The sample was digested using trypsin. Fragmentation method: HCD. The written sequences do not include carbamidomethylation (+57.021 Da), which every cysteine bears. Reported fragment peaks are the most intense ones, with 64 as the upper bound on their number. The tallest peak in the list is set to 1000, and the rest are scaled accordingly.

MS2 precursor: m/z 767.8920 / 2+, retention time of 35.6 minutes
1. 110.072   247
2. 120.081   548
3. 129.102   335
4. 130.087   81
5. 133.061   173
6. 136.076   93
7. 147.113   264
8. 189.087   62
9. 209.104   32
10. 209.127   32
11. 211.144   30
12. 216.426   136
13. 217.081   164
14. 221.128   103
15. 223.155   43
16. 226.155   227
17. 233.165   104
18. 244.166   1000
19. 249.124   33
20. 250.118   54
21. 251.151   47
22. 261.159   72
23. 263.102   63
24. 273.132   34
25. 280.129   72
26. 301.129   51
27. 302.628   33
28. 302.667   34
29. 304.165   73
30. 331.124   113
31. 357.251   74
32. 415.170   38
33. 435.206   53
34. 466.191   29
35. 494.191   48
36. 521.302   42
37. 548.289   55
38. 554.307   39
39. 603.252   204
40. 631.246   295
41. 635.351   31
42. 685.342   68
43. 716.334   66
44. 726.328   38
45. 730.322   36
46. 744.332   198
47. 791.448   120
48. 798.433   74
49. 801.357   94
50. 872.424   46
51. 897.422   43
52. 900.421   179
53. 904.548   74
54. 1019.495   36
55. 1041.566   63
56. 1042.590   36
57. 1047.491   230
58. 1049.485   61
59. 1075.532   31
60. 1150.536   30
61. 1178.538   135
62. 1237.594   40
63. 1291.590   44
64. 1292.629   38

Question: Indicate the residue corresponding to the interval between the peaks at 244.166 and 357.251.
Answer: The residue matching the gap of 113.085 is leucine or isoleucine (L/I), residue mass 113.084.

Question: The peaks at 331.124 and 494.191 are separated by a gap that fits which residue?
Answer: Between the peaks lies a gap of 163.067, matching tyrosine (Y), for which the residue mass is 163.063.

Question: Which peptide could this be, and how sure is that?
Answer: SENYHIGVFMLPK (very high, 99%)

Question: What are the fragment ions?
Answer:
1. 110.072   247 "imm(H)"
2. 120.081   548 "imm(F)"
3. 129.102   335 "y1-H2O"
4. 130.087   81 "y1-NH3"
5. 133.061   173 "?"
6. 136.076   93 "imm(Y)"
7. 147.113   264 "y1"
8. 189.087   62 "a2"
9. 209.104   32 "?"
10. 209.127   32 "?"
11. 211.144   30 "internal-LP"
12. 216.426   136 "?"
13. 217.081   164 "b2"
14. 221.128   103 "?"
15. 223.155   43 "internal-HI-CO"
16. 226.155   227 "y2-H2O"
17. 233.165   104 "?"
18. 244.166   1000 "y2"
19. 249.124   33 "?"
20. 250.118   54 "?"
21. 251.151   47 "internal-HI"
22. 261.159   72 "?"
23. 263.102   63 "?"
24. 273.132   34 "internal-YH-CO"
25. 280.129   72 "?"
26. 301.129   51 "internal-YH"
27. 302.628   33 "?"
28. 302.667   34 "?"
29. 304.165   73 "internal-GVF"
30. 331.124   113 "b3"
31. 357.251   74 "y3"
32. 415.170   38 "internal-NYH"
33. 435.206   53 "internal-GVFM"
34. 466.191   29 "a4"
35. 494.191   48 "b4"
36. 521.302   42 "y9++"
37. 548.289   55 "?"
38. 554.307   39 "?"
39. 603.252   204 "a5"
40. 631.246   295 "b5"
41. 635.351   31 "y5"
42. 685.342   68 "?"
43. 716.334   66 "a6"
44. 726.328   38 "b6-H2O"
45. 730.322   36 "?"
46. 744.332   198 "b6"
47. 791.448   120 "y7"
48. 798.433   74 "?"
49. 801.357   94 "b7"
50. 872.424   46 "a8"
51. 897.422   43 "?"
52. 900.421   179 "b8"
53. 904.548   74 "y8"
54. 1019.495   36 "a9"
55. 1041.566   63 "?"
56. 1042.590   36 "?"
57. 1047.491   230 "b9"
58. 1049.485   61 "?"
59. 1075.532   31 "?"
60. 1150.536   30 "a10"
61. 1178.538   135 "b10"
62. 1237.594   40 "?"
63. 1291.590   44 "b11"
64. 1292.629   38 "?"